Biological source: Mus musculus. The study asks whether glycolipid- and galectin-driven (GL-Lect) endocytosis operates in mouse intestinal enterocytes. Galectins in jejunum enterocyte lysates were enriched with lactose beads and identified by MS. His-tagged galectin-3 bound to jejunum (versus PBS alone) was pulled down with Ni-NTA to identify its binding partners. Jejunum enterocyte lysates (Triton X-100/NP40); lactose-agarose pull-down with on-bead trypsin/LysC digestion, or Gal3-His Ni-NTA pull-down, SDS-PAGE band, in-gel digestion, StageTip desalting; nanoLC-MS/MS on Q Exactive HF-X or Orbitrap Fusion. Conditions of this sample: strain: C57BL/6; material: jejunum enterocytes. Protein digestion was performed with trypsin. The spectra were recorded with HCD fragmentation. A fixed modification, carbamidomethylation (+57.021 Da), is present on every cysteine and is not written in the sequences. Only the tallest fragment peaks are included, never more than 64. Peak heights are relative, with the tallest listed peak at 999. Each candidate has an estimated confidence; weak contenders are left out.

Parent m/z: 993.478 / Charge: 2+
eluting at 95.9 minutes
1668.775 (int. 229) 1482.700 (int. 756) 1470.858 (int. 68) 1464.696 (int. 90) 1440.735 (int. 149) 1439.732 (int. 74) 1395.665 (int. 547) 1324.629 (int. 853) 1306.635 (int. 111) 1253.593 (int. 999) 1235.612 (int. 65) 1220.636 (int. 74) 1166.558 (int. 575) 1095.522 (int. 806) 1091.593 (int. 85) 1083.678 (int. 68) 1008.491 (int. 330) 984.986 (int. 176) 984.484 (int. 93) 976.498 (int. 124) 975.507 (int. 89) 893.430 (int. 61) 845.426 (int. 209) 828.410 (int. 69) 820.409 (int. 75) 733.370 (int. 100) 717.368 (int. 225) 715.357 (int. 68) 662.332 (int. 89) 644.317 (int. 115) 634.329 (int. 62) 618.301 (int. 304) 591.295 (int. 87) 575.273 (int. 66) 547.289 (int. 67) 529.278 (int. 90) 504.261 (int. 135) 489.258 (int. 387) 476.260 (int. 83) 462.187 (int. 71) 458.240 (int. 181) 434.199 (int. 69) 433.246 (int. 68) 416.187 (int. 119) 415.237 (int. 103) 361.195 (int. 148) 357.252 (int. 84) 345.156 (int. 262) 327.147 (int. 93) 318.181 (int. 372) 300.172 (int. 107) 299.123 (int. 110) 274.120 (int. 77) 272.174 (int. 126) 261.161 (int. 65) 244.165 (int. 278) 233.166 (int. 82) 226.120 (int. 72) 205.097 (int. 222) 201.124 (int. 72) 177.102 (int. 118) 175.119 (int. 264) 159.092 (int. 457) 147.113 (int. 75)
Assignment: GFIWSAASASYQVEGAWR, near certain
Calculated mass: 1984.9432 Da
Matched intensity: 76%
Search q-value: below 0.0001
Protein's organism: Mus musculus
Peak annotations: 159.092 -> imm W, 175.119 -> y1, 177.102 -> a2, 205.097 -> b2, 233.166 -> FI-CO internal, 261.161 -> FI internal, 274.120 -> WS internal, 300.172 -> b3-H2O, 318.181 -> b3, 327.147 -> WSA-H2O internal, 345.156 -> WSA internal, 361.195 -> y2, 458.240 -> IWSA internal, 489.258 -> y4, 504.261 -> b4, 575.273 -> y10-NH3++, 591.295 -> b5, 618.301 -> y5, 644.317 -> b6-H2O, 662.332 -> b6, 715.357 -> b7-H2O, 717.368 -> y6, 733.370 -> b7, 845.426 -> y7, 1008.491 -> y8, 1095.522 -> y9, 1166.558 -> y10, 1253.593 -> y11, 1324.629 -> y12, 1395.665 -> y13, 1464.696 -> y14-H2O, 1482.700 -> y14, 1668.775 -> y15